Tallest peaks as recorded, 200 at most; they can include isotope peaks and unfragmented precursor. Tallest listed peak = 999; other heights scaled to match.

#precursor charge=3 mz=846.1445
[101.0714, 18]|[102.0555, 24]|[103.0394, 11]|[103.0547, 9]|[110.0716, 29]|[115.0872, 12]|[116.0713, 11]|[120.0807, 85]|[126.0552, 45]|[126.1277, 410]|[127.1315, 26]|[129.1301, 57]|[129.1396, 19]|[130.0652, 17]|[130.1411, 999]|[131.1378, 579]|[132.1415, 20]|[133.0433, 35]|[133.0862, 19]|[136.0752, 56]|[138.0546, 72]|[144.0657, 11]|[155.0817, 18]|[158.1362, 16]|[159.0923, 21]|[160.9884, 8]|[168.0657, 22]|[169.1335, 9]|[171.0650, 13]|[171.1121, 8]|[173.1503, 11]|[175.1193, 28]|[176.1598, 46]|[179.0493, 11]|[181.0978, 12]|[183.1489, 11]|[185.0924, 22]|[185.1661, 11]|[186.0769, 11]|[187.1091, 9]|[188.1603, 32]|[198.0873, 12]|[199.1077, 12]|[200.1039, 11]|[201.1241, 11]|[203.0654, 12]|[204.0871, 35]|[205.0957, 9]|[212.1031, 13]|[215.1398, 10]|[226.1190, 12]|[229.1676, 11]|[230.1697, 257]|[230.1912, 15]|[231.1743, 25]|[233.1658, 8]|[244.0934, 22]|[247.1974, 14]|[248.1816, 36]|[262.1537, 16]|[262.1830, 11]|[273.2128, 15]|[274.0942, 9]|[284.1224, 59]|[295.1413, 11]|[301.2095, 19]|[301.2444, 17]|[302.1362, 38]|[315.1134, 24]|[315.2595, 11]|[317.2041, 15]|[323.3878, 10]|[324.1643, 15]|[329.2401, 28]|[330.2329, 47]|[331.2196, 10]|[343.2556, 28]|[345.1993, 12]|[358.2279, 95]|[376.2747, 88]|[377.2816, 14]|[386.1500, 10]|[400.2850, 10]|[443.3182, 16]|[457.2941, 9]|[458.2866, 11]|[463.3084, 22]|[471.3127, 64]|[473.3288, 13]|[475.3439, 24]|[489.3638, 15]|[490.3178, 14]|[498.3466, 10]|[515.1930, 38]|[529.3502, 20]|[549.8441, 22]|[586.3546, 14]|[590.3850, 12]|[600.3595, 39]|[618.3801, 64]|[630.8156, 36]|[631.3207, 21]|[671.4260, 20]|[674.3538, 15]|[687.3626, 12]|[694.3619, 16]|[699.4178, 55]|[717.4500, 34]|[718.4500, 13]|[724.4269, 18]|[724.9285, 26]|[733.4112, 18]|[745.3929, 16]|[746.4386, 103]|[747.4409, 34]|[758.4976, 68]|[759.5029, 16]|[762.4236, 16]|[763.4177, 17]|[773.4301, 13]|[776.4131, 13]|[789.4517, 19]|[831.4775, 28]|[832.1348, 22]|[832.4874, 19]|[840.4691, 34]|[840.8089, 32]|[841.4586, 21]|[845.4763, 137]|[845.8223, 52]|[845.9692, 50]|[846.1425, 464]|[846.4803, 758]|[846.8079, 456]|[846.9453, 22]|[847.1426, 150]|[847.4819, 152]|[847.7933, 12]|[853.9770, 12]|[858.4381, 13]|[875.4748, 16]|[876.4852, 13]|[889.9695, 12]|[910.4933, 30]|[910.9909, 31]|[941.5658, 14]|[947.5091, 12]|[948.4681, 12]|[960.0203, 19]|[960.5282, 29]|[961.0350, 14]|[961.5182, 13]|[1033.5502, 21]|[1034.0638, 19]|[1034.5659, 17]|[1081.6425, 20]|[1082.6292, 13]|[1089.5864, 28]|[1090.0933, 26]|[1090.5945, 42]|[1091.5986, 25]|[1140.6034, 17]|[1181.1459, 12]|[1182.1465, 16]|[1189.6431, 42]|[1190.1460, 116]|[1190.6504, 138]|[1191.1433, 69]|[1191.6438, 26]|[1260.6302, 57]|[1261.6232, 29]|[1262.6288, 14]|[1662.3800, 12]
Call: [TMT6plex]-QLFVNEETTFPSRPSVVK[TMT6plex], confident, 99%
PTMs: a TMT 6/10/11-plex tag on the N-terminus and a TMT 6/10/11-plex tag on K18
Calculated monoisotopic mass: 2535.4103 Da
Precursor mass error: +0.6 ppm
Intensity explained: 62%
Backbone bonds with an ion: 10 of 17
Precursor neutral mass: 2535.412 Da
Order not fixed by the main ion series: N5-E6, T8-F10, P11-R13, P14-V16
Fragment matches: 130.1411 (reporter ion) | 846.4803 (p+++ iso1) | 131.1378 (reporter ion) | 846.1425 (p+++) | 846.8079 (p+++ iso2) | 126.1277 (reporter ion) | 230.1697 (tag ion) | 847.1426 (p+++ iso3) | 358.2279 (b1) | 376.2747 (y1) | 120.0807 (imm. F) | 758.4976 (y5) | 471.3127 (b2) | 618.3801 (b3) | 129.1301 (reporter ion) | 330.2329 (a1) | 840.4691 (p-NH3+++) | 717.4500 (b4) | 840.8089 (p-NH3+++ iso1) | 910.9909 (y14++ iso1) | 910.4933 (y14++) | 960.5282 (b6) | 1089.5864 (b7) | 127.1315 (reporter ion) | 724.9285 (y11++ iso1) | 231.1743 (tag ion iso1) | 102.0555 (imm. E) | 475.3439 (y2) | 549.8441 (y8++) | 1033.5502 (y16++) | 132.1415 (reporter ion iso1) | 960.0203 (y15++) | 129.1396 (reporter ion) | 724.4269 (y11++) | 101.0714 (imm. Q) | 759.5029 (y5 iso1) | 443.3182 (a2) | 377.2816 (y1 iso1) | 718.4500 (b4 iso1) | 889.9695 (b13++) | 590.3850 (a3)

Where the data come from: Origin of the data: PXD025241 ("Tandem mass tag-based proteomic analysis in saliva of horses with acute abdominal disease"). Origin (species): Equus caballus. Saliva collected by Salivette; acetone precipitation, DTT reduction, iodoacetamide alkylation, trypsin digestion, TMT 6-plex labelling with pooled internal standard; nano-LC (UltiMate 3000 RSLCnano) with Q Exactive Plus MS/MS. Experimental condition: material: saliva; mixed conditions: acute abdominal disease and healthy horses with pooled internal standard. The protein sample was treated with trypsin for digestion. Tandem mass spectra were obtained on Q Exactive Plus.